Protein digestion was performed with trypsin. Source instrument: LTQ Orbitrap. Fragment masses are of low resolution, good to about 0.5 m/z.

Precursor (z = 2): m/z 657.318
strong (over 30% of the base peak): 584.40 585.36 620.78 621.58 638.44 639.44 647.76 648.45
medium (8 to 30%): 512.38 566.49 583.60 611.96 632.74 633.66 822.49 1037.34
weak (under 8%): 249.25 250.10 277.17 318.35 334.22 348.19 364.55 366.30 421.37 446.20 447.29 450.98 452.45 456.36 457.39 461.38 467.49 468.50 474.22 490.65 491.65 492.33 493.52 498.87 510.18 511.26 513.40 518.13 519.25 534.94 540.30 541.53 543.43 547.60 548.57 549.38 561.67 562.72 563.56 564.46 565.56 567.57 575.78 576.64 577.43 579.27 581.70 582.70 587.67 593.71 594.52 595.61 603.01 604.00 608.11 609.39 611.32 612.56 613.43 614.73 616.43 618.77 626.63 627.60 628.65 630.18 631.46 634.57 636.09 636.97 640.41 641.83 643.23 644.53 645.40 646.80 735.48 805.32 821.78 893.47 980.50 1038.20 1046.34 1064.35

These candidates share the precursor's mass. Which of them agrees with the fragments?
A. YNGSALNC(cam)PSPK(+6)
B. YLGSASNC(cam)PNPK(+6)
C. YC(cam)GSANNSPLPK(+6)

Candidate B. Ion types: b and y; matched: 8 for A, 19 for B and 6 for C.

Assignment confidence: firm, 99%
Peak annotations: 249.25: a2, 277.17: b2, 461.38: y4, 474.22: b5-H2O, 492.33: b5, 579.27: b6, 648.45: precursor-H2O++, 735.48: y6, 822.49: y7, 893.47: y8, 1037.34: y10, 1038.20: y10 isotope